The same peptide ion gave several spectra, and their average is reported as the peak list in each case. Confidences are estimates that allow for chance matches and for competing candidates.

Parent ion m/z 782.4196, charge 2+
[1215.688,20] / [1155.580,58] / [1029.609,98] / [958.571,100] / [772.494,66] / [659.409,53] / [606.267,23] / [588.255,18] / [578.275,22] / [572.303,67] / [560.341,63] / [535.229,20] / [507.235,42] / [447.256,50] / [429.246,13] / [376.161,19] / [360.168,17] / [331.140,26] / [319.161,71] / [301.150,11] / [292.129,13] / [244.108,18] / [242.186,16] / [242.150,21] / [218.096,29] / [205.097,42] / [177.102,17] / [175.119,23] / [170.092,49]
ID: FGSGWAWLVLKGDK
ID confidence: very high, 99%
Elemental formula: C76H110N18O18 | Theoretical neutral mass: 1562.8245 Da | Bond coverage: 10 of 13 | Protein: Superoxide dismutase [Mn] (sodA, P00448) | Residues: 125-138 | Protein's organism: Escherichia coli
Annotated peaks:
m/z 177.102: a2
m/z 205.097: b2
m/z 242.186: LK internal
m/z 244.108: GW internal
m/z 292.129: b3
m/z 301.150: y3-H2O
m/z 319.161: y3
m/z 331.140: b4-H2O
m/z 429.246: y4-H2O
m/z 447.256: y4
m/z 507.235: a5
m/z 535.229: b5
m/z 560.341: y5
m/z 578.275: a6
m/z 588.255: b6-H2O
m/z 606.267: b6
m/z 659.409: y6
m/z 772.494: y7
m/z 958.571: y8
m/z 1029.609: y9
m/z 1215.688: y10

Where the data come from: The biological source of the sample is Escherichia coli. Acquired with HCD fragmentation.